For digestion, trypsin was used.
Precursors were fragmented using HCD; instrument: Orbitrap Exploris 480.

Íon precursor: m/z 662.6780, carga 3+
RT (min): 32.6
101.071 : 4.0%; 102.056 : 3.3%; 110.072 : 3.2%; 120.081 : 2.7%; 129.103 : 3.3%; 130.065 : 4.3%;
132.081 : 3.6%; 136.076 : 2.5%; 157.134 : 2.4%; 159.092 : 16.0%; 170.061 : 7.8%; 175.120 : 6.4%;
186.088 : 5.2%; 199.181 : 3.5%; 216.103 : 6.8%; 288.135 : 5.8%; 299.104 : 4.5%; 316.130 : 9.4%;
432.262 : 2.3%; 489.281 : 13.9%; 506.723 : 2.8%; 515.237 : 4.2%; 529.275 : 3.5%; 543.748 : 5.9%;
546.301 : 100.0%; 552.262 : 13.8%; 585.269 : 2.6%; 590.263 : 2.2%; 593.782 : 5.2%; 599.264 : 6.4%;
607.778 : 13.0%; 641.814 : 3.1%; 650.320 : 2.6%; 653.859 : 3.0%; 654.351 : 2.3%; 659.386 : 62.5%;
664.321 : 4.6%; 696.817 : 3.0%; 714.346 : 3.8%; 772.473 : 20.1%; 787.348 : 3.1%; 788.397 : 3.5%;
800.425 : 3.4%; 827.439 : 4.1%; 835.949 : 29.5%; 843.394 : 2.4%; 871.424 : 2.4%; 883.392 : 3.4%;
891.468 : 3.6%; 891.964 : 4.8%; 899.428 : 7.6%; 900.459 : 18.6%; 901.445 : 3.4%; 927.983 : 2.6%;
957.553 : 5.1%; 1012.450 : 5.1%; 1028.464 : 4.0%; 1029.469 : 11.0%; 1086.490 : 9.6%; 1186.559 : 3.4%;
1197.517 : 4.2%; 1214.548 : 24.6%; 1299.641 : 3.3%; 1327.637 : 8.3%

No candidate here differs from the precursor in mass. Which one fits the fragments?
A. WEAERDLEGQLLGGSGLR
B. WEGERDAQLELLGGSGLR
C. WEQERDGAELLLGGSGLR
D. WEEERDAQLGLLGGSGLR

Option A: WEAERDLEGQLLGGSGLR.

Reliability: 0.99
Labelled peaks: {"101.07": "imm(Q)", "102.06": "imm(E)", "159.09": "imm(W)", "175.12": "y1", "186.09": "internal GQ", "288.14": "a2", "316.13": "b2", "432.26": "y4", "489.28": "y5", "506.72": "b8-NH3 2+", "515.24": "b8 2+", "529.28": "y6-NH3", "543.75": "b9 2+", "546.30": "y6", "599.26": "b10-NH3 2+", "607.78": "b10 2+", "659.39": "y7", "664.32": "b11 2+", "772.47": "y8", "787.35": "b6", "800.43": "y15 2+", "827.44": "y16-NH3 2+", "835.95": "y16 2+", "883.39": "b7-NH3", "891.47": "y17-H2O 2+", "891.96": "y17-NH3 2+", "957.55": "y10", "1012.45": "b8-NH3", "1029.47": "b8", "1086.49": "b9", "1186.56": "a10", "1197.52": "b10-NH3", "1214.55": "b10", "1299.64": "a11", "1327.64": "b11"}